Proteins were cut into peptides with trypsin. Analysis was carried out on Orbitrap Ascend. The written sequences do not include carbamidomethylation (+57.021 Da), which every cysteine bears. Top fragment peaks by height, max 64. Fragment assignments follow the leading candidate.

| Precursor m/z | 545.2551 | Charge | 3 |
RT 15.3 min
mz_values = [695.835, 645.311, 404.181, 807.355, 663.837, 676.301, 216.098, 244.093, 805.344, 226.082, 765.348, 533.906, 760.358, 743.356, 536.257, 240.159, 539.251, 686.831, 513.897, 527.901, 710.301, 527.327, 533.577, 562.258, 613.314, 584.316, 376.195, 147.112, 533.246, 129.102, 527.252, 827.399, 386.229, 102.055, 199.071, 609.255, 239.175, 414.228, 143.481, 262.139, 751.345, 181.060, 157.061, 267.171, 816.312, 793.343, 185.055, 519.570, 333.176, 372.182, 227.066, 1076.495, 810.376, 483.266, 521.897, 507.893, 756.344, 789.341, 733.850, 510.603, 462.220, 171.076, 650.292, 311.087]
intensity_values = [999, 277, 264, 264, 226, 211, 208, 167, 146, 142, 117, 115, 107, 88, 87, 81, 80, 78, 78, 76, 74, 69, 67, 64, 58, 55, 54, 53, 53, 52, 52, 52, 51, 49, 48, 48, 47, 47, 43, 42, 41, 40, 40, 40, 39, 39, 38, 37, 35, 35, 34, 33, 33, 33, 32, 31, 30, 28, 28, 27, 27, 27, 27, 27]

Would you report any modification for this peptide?
Yes, the peptide bears oxidation on M11.

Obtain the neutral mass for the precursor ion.
It comes to 1632.743 Da, via (m/z − 1.00728) × 3.

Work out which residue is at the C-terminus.
That is lysine (K).

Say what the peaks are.
* 102.055 = Imm-E
* 129.102 = y1-18
* 147.112 = y1
* 216.098 = a2
* 226.082 = b2-18
* 227.066 = b2-17
* 244.093 = b2
* 262.139 = y2
* 333.176 = y3
* 372.182 = y7-64^2
* 404.181 = y7^2
* 462.220 = y4
* 539.251 = precursor-18^3
* 609.255 = y5
* 613.314 = y12-64^2
* 645.311 = y12^2
* 663.837 = y13-64^2
* 686.831 = y13-18^2
* 695.835 = y13^2
* 710.301 = y6
* 743.356 = y7-64
* 751.345 = y14-18^2
* 760.358 = y14^2
* 789.341 = y7-18
* 807.355 = y7
* 810.376 = b8-17
* 827.399 = b8
* 1076.495 = y10

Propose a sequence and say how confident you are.
* NETGRPATPTM(+15.99)EADK 99%